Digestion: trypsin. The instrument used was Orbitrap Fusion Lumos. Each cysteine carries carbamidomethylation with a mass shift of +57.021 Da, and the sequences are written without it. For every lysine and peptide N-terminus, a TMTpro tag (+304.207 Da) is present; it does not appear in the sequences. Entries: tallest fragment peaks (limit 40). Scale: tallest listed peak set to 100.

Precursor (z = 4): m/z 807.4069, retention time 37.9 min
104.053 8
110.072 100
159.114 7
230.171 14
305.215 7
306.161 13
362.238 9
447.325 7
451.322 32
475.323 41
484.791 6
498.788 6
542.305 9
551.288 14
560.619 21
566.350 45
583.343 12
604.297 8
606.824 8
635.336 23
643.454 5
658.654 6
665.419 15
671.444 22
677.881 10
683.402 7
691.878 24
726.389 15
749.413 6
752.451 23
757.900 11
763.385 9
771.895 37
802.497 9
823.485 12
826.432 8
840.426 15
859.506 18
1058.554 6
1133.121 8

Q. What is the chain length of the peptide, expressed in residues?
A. Residue count: 24.

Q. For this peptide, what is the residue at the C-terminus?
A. The residue is lysine (K).

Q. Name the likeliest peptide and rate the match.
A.
1. GIPVMGHSEGICHMYVDSEASVDK: very strong

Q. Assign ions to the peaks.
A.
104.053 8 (immonium M)
110.072 100 (immonium H)
159.114 7 (?)
230.171 14 (?)
305.215 7 (whole tag)
306.161 13 (?)
362.238 9 (b1)
447.325 7 (a2)
451.322 32 (y1)
475.323 41 (b2)
484.791 6 (?)
498.788 6 (b7(2+))
542.305 9 (b8(2+))
551.288 14 (?)
560.619 21 (b13(3+))
566.350 45 (y2)
583.343 12 (?)
604.297 8 (b14(3+))
606.824 8 (b9(2+))
635.336 23 (b10(2+))
643.454 5 (a4)
658.654 6 (b15(3+))
665.419 15 (y3)
671.444 22 (b4)
677.881 10 (?)
683.402 7 (?)
691.878 24 (b11(2+))
726.389 15 (?)
749.413 6 (?)
752.451 23 (y4)
757.900 11 (?)
763.385 9 (?)
771.895 37 (b12(2+))
802.497 9 (?)
823.485 12 (y5)
826.432 8 (?)
840.426 15 (b13(2+))
859.506 18 (b6)
1058.554 6 (?)
1133.121 8 (?)

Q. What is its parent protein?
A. Delta-1-pyrroline-5-carboxylate synthase (Aldh18a1, Q9Z110), residues 573 to 596.

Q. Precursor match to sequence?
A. The expected m/z is 807.4011, making the error +7.2 ppm.

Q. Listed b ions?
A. b1, b2, b4, b6, b7, b8, b9, b10, b11, b12, b13, b14 and b15.